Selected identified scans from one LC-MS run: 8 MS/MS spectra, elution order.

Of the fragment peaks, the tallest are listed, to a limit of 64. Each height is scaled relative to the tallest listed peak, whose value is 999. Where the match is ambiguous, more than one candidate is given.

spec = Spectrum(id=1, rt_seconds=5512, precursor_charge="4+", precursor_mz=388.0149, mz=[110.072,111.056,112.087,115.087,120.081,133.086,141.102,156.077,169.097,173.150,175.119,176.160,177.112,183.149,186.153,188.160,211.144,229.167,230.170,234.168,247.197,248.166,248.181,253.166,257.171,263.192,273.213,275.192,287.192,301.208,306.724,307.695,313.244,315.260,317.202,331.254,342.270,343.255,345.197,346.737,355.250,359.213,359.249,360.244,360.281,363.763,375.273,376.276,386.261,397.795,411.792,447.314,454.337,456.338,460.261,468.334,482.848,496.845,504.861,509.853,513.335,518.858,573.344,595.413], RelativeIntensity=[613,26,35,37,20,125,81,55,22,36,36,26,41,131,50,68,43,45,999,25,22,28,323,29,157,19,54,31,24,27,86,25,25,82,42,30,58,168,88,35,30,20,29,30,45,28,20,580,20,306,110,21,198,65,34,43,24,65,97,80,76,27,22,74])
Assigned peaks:
| m/z | ion |
|---|---|
| 376.276 | y1 |
| 513.335 | y2 |
| 257.171 | y2^2 |
| 307.695 | y3^2 |
| 343.255 | b1 |
| 456.338 | b2 |
| 306.724 | b3^2 |
| 355.250 | b4^2 |
| 411.792 | b5^2 |
| 468.334 | b6^2 |
| 518.858 | b7^2 |
| 359.249 | y1-NH3 |
| 595.413 | b3-NH3 |
| 346.737 | b4-NH3^2 |
| 509.853 | b7-H2O^2 |
| 315.260 | a1 |
| 110.072 | imm(H) |
| 112.087 | imm(R-NH3) |
| 230.170 | whole tag |
Proposed peptides: {"(+229.16)-LIRPILTHK(+229.16)": "99%"}
Precursor mass error: +1.5 ppm
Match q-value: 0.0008
From protein: 40S ribosomal protein S25 (EMIHUDRAFT_60245, R1CXH0)
Organism: Emiliania huxleyi
Order taken from the database: none

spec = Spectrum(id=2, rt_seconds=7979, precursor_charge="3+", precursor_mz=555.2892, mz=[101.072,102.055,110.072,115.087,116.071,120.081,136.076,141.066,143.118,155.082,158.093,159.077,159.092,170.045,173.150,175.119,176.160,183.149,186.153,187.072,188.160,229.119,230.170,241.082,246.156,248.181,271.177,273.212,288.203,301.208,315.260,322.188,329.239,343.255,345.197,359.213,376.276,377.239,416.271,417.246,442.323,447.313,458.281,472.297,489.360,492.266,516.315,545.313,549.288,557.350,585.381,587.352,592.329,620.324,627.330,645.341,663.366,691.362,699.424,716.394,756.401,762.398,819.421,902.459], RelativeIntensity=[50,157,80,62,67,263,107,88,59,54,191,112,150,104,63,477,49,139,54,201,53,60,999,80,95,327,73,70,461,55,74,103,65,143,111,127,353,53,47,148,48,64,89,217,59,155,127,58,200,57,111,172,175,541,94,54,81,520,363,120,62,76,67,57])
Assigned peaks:
| m/z | ion |
|---|---|
| 175.119 | y1 |
| 288.203 | y2 |
| 417.246 | y3 |
| 516.315 | y4 |
| 587.352 | y5 |
| 716.394 | y6 |
| 902.459 | y8 |
| 377.239 | b1 |
| 492.266 | b2 |
| 549.288 | b3 |
| 620.324 | b4 |
| 691.362 | b5 |
| 762.398 | b6 |
| 819.421 | b7 |
| 158.093 | y1-NH3 |
| 271.177 | y2-NH3 |
| 592.329 | a4 |
| 663.366 | a5 |
| 102.055 | imm(E) |
| 120.081 | imm(F) |
| 230.170 | whole tag |
Proposed peptides: {"(+229.16)-FDGAAAGEEAVELR": "99%"}
Precursor mass error: +2.5 ppm
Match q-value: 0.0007
From protein: Large ribosomal subunit protein uL4c (EMIHUDRAFT_441818, R1DBB7)
Organism: Emiliania huxleyi
Order taken from the database: none

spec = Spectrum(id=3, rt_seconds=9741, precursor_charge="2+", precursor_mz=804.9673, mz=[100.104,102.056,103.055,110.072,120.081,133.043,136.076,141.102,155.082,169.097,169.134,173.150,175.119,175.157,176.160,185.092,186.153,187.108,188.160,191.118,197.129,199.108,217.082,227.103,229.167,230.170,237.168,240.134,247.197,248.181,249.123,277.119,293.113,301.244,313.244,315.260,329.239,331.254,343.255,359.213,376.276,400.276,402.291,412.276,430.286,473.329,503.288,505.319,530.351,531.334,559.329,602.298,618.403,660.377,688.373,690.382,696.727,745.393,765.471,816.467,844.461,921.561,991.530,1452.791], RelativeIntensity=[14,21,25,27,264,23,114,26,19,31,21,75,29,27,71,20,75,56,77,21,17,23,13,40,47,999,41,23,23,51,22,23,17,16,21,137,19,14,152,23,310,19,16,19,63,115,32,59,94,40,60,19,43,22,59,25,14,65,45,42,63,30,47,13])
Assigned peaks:
| m/z | ion |
|---|---|
| 376.276 | y1 |
| 505.319 | y2 |
| 618.403 | y3 |
| 765.471 | y4 |
| 921.561 | y6 |
| 343.255 | b1 |
| 430.286 | b2 |
| 559.329 | b3 |
| 688.373 | b4 |
| 745.393 | b5 |
| 844.461 | b6 |
| 991.530 | b7 |
| 412.276 | b2-H2O |
| 315.260 | a1 |
| 402.291 | a2 |
| 531.334 | a3 |
| 660.377 | a4 |
| 816.467 | a6 |
| 102.056 | imm(E) |
| 120.081 | imm(F) |
| 230.170 | whole tag |
Proposed peptides: {"(+229.16)-ISEEGVFLEK(+229.16)": "99%"}
Precursor mass error: +1.5 ppm
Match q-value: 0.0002
Order taken from the database: none

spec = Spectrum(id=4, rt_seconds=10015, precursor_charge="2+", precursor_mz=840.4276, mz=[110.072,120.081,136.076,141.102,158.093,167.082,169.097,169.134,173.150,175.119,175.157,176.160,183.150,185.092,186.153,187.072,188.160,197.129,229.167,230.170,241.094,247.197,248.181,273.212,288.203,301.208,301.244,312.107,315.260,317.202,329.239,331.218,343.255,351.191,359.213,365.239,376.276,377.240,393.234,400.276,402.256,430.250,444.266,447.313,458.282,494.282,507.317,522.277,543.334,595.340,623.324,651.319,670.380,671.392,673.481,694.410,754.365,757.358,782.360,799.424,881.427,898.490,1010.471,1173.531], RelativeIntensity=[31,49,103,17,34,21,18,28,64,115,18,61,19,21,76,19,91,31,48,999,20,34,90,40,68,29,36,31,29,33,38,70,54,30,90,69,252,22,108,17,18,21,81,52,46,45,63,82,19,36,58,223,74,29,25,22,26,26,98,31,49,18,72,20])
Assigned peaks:
| m/z | ion |
|---|---|
| 376.276 | y1 |
| 507.317 | y2 |
| 670.380 | y3 |
| 799.424 | y4 |
| 898.490 | y5 |
| 393.234 | b1 |
| 522.277 | b2 |
| 651.319 | b3 |
| 782.360 | b4 |
| 881.427 | b5 |
| 1010.471 | b6 |
| 1173.531 | b7 |
| 365.239 | a1 |
| 494.282 | a2 |
| 623.324 | a3 |
| 754.365 | a4 |
| 136.076 | imm(Y) |
| 230.170 | whole tag |
Proposed peptides: {"(+229.16)-YEEMVEYMK(+229.16)": "99%"}
Precursor mass error: +3.2 ppm
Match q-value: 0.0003
Order taken from the database: none

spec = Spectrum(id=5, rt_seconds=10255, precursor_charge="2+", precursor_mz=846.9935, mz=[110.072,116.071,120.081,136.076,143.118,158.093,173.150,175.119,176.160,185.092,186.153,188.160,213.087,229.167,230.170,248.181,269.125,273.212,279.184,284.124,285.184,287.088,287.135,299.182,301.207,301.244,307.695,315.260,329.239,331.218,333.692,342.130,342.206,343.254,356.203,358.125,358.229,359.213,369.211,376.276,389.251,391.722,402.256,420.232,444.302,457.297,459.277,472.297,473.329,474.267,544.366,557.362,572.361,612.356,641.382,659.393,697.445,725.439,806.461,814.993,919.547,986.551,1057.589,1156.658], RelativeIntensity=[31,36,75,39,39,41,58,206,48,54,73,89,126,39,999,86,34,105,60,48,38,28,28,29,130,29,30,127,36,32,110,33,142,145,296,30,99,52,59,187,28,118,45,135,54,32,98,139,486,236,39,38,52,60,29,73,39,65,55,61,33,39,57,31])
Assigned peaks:
| m/z | ion |
|---|---|
| 376.276 | y1 |
| 473.329 | y2 |
| 343.254 | b1 |
| 472.297 | b2 |
| 612.356 | b4-CH4SO |
| 725.439 | b5-CH4SO |
| 986.551 | b8-CH4SO |
| 1057.589 | b9-CH4SO |
| 1156.658 | b10-CH4SO |
| 315.260 | a1 |
| 444.302 | a2 |
| 814.993 | parent-CH4SO^2 |
| 120.081 | imm(F) |
| 230.170 | whole tag |
Proposed peptides: {"(+229.16)-IEM(+15.99)GLFGGAVPK(+229.16)": "90%"}
Precursor mass error: +2.3 ppm
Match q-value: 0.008
Order taken from the database: M3-V10
Likely interfering peptide: (+229.16)-ATGLSFLSPDAVER, charge 2, m/z 846.46; its peaks: y1 175.119, b2 402.256, b3 459.277, y4 474.267, b4 572.361, b5 659.393, b6 806.461, b7 919.547

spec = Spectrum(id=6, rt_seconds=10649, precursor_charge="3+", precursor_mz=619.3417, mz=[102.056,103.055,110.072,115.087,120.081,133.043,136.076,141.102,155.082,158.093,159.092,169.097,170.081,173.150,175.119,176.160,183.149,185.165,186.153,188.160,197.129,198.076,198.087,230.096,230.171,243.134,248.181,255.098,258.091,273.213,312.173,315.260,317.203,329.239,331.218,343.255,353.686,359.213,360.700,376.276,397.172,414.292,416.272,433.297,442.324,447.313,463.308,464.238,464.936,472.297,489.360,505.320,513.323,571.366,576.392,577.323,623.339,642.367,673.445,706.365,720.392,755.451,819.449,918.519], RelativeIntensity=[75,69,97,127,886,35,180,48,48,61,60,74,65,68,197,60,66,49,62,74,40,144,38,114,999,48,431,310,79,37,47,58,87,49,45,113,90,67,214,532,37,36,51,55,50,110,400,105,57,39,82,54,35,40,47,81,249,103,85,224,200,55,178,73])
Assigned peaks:
| m/z | ion |
|---|---|
| 376.276 | y1 |
| 463.308 | y2 |
| 623.339 | y3 |
| 312.173 | y3^2 |
| 720.392 | y4 |
| 360.700 | y4^2 |
| 317.203 | b1 |
| 464.238 | b2 |
| 577.323 | b3 |
| 706.365 | b4 |
| 819.449 | b5 |
| 918.519 | b6 |
| 513.323 | b3-CH4SO |
| 642.367 | b4-CH4SO |
| 755.451 | b5-CH4SO |
| 102.056 | imm(E) |
| 120.081 | imm(F) |
| 133.043 | imm(C(cam)) |
| 230.171 | whole tag |
Proposed peptides: {"(+229.16)-SM(+15.99)LELVFAPC(+57.02)SK(+229.16)": "99%"}
Precursor mass error: +2.3 ppm
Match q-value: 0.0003
From protein: Amine oxidase (EHUX00137_LOCUS34661, A0A7S3WW15)
Organism: Emiliania huxleyi
Order taken from the database: F7-A8

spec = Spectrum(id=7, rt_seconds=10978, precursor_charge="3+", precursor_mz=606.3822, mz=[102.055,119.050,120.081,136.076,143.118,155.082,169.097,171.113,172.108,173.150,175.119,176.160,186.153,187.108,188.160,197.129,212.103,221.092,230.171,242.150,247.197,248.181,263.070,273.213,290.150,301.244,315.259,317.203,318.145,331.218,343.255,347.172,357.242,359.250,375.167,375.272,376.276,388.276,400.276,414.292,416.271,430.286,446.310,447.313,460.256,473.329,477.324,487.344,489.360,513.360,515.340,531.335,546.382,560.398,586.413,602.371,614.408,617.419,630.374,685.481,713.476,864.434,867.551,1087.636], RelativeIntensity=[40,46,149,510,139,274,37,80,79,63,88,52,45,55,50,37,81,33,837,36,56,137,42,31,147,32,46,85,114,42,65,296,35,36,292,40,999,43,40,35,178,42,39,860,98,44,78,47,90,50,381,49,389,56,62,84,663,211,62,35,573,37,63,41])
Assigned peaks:
| m/z | ion |
|---|---|
| 376.276 | y1 |
| 447.313 | y2 |
| 546.382 | y3 |
| 617.419 | y4 |
| 602.371 | y10^2 |
| 317.203 | b1 |
| 416.271 | b2 |
| 515.340 | b3 |
| 614.408 | b4 |
| 713.476 | b5 |
| 867.551 | b7 |
| 1087.636 | b9 |
| 359.250 | y1-NH3 |
| 430.286 | y2-NH3 |
| 357.242 | y5-NH3^2 |
| 388.276 | a2 |
| 487.344 | a3 |
| 586.413 | a4 |
| 685.481 | a5 |
| 143.118 | GL-CO internal |
| 155.082 | PG internal |
| 171.113 | GL internal |
| 197.129 | VP internal |
| 221.092 | GY internal |
| 242.150 | GLA internal |
| 318.145 | PGY internal |
| 375.167 | PGYG internal |
| 136.076 | imm(Y) |
| 230.171 | whole tag |
Proposed peptides: {"(+229.16)-SVVVVPGYGLAVAK(+229.16)": "99%"}
Precursor mass error: +1.1 ppm
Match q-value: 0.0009
Order taken from the database: P6-G7, Y8-G9

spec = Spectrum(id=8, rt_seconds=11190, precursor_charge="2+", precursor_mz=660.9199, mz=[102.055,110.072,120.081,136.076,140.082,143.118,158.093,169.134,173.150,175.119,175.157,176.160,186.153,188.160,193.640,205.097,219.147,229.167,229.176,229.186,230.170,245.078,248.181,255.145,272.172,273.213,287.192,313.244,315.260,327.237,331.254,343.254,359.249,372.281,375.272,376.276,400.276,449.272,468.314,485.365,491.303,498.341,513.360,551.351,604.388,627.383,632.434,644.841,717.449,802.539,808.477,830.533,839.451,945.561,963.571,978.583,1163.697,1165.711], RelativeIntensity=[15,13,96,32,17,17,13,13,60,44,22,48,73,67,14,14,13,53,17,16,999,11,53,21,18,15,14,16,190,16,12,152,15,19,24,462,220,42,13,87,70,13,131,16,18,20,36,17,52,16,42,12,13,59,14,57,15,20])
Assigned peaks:
| m/z | ion |
|---|---|
| 376.276 | y1 |
| 491.303 | y2 |
| 604.388 | y3 |
| 808.477 | y5 |
| 978.583 | y7 |
| 343.254 | b1 |
| 400.276 | b2 |
| 513.360 | b3 |
| 717.449 | b5 |
| 830.533 | b6 |
| 945.561 | b7 |
| 359.249 | y1-NH3 |
| 315.260 | a1 |
| 372.281 | a2 |
| 485.365 | a3 |
| 802.539 | a6 |
| 205.097 | FG internal |
| 120.081 | imm(F) |
| 230.170 | whole tag |
Proposed peptides: {"(+229.16)-IGLFGIDK(+229.16)": "98%"}
Precursor mass error: +2.6 ppm
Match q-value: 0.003
From protein: Aminotransferase class V domain-containing protein (EMIHUDRAFT_465919, R1DBB0)
Organism: Emiliania huxleyi
Order taken from the database: F4-G5

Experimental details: Sample source (organism): Emiliania huxleyi. The proteins had been digested by trypsin. The spectra come from Q Exactive HF, and fragmentation was by HCD.